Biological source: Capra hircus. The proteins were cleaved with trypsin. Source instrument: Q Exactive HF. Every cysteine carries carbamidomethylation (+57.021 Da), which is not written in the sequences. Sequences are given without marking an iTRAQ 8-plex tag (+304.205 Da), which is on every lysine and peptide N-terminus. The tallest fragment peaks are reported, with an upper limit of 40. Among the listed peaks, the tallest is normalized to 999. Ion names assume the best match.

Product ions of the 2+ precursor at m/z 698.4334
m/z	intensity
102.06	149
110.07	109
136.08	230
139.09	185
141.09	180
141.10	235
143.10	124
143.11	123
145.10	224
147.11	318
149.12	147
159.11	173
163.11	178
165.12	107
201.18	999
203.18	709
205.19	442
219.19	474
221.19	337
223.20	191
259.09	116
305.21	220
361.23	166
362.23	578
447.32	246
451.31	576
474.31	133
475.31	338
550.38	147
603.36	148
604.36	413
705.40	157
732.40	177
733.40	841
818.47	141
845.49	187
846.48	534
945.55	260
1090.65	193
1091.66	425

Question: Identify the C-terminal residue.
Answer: The residue is lysine (K).

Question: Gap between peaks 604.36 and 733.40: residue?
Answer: Gap 129.04: glutamate (E), residue mass 129.04.

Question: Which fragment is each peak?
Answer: y1 +K = 451.31; y2 +V = 550.38; b1 +G = 362.23; b2 +L = 475.31; b3 +E = 604.36; b4 +E = 733.40; b5 +L = 846.48; b6 +V = 945.55; a2 = 447.32; a4 = 705.40; Imm-E = 102.06; cleaved tag = 305.21

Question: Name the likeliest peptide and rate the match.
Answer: GLEELVK
Match confidence: firm, 98%

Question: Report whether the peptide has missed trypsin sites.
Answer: None present.